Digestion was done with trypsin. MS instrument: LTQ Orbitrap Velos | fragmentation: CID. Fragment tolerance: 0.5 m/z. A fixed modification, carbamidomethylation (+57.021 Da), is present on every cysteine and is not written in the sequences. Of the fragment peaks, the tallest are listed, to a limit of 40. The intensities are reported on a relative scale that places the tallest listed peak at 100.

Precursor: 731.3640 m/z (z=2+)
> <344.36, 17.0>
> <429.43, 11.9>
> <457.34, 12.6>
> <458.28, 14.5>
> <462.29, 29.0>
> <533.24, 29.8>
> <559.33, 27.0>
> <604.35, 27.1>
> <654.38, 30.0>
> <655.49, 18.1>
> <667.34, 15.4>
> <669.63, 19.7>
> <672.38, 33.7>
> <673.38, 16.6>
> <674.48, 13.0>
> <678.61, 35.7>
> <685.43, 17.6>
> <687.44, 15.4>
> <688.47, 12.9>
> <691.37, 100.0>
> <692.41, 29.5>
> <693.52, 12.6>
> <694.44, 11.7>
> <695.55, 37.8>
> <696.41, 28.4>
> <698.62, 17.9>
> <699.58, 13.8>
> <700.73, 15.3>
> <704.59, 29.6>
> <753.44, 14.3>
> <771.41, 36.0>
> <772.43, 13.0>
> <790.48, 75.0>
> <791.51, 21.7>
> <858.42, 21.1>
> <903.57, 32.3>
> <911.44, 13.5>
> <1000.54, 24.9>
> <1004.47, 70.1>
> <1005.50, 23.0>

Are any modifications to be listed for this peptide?
Negative.

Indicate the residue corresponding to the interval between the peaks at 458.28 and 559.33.
Gap 101.05: threonine (T), residue mass 101.05.

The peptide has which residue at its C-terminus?
Arginine, R.

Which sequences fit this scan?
{"DEGGVTLVSAAGTER": "90%"}

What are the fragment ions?
458.28 b5 | 462.29 y4 | 533.24 y5 | 559.33 b6 | 604.35 y6 | 654.38 b7-H2O | 672.38 b7 | 691.37 y7 | 692.41 y7 iso1 | 753.44 b8-H2O | 771.41 b8 | 790.48 y8 | 791.51 y8 iso1 | 858.42 b9 | 903.57 y9 | 911.44 b10-H2O | 1000.54 b11 | 1004.47 y10 | 1005.50 y10 iso1

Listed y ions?
y4, y5, y6, y7, y8, y9 and y10.